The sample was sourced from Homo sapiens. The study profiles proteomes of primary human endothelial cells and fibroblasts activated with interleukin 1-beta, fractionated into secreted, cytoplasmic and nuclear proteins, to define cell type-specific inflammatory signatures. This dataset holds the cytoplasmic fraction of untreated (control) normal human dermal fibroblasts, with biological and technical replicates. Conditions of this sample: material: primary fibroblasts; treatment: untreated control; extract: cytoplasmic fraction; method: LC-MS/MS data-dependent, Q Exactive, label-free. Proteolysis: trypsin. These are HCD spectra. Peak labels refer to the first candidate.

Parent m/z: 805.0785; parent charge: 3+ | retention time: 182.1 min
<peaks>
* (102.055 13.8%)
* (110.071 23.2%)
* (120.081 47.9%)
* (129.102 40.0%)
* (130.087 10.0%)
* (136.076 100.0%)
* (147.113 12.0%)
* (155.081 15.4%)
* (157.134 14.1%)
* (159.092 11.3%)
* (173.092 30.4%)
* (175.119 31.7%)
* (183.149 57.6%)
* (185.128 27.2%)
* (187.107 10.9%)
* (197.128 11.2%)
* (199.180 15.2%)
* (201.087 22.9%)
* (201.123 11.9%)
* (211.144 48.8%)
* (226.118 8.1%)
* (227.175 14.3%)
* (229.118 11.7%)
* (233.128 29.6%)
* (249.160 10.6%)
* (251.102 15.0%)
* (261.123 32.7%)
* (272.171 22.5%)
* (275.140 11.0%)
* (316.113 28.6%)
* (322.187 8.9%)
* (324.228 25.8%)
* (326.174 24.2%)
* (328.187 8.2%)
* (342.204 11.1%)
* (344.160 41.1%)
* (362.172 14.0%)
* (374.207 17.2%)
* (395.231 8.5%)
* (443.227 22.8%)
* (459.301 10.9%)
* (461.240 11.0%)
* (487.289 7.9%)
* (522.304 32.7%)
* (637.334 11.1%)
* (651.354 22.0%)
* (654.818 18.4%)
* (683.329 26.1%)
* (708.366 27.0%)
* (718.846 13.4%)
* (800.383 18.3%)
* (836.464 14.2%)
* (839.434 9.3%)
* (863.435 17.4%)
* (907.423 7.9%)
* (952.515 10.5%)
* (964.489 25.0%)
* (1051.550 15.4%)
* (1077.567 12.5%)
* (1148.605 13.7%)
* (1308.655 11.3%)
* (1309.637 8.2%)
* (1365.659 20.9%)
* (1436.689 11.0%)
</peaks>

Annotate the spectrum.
{"136.08": "immonium Y", "120.08": "immonium F", "261.12": "b2", "522.30": "y4", "175.12": "y1", "233.13": "a2", "708.37": "y6", "683.33": "y12 2+", "324.23": "int(PLL)", "443.23": "int(QKAD)", "1365.66": "y12", "654.82": "y11 2+", "800.38": "y14 2+", "374.21": "b3", "1051.55": "y9", "836.46": "y7", "718.85": "y13 2+", "1308.66": "y11", "342.20": "int(LLD)", "637.33": "y5", "1436.69": "y13", "322.19": "y2", "328.19": "int(LDV)", "226.12": "int(AGP)", "487.29": "b4", "907.42": "y16 2+"}

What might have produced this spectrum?
YPLLLDVYAGPC[Carbamidomethyl]SQKADTVFR
Certainty: 0.99

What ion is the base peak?
The signal at m/z 136.076 corresponds to immonium Y, namely the immonium ion of tyrosine.